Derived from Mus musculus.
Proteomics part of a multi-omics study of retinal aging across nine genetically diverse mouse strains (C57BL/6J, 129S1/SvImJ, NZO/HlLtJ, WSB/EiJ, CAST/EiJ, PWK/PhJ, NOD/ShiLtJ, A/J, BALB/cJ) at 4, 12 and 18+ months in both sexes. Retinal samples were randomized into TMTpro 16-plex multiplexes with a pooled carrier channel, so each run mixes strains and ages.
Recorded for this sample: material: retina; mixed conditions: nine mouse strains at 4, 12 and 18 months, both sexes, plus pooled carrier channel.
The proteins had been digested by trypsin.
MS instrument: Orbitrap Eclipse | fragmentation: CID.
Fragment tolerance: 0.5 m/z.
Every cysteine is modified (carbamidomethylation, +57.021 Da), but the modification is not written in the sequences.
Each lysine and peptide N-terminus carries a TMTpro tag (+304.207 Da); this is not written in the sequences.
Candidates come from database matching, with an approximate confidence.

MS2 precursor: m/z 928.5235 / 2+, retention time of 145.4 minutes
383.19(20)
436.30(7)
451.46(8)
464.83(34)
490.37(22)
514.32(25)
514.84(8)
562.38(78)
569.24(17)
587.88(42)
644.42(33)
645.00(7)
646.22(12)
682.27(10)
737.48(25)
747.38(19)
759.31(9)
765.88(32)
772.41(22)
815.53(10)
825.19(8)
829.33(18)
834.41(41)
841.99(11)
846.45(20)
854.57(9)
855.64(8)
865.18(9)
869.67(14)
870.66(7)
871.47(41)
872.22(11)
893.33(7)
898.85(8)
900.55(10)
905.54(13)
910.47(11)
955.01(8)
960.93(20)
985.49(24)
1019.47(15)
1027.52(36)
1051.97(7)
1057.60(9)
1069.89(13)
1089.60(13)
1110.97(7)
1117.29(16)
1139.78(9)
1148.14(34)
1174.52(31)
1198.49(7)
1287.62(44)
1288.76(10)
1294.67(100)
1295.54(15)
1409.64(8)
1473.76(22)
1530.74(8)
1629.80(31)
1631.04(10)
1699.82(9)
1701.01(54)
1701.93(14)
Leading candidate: AADPLVGVFLWGVAH
ID confidence: very strong
Elemental formula: C83[13C]7H135N19[15N]2O21
Intensity explained: 51%
Cleavages seen: 12 of 14
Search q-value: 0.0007
Protein: Phosphatidylinositol 5-phosphate 4-kinase type-2 gamma (Pip4k2c, Q91XU3)
Location: 43-57
Taxon: Mus musculus
Measured neutral mass: 1855.032 Da
Peptide ends: one end was not made by the enzyme
Stretches of unproven order: A1-A2, P4-L5
Interpreted peaks:
1294.67,y12
562.38,b3
1701.01,b14
1287.62,b10
871.47,b6
1027.52,b8
464.83,y8++
1174.52,b9
1629.80,b13
985.49,y9
772.41,b5
1473.76,b11
383.19,y4
829.33,y7
569.24,y5
1295.54,y12 M+1
1701.93,b14 M+1
910.47,b7-H2O
1288.76,b10 M+1
682.27,y6
1530.74,b12
1409.64,y13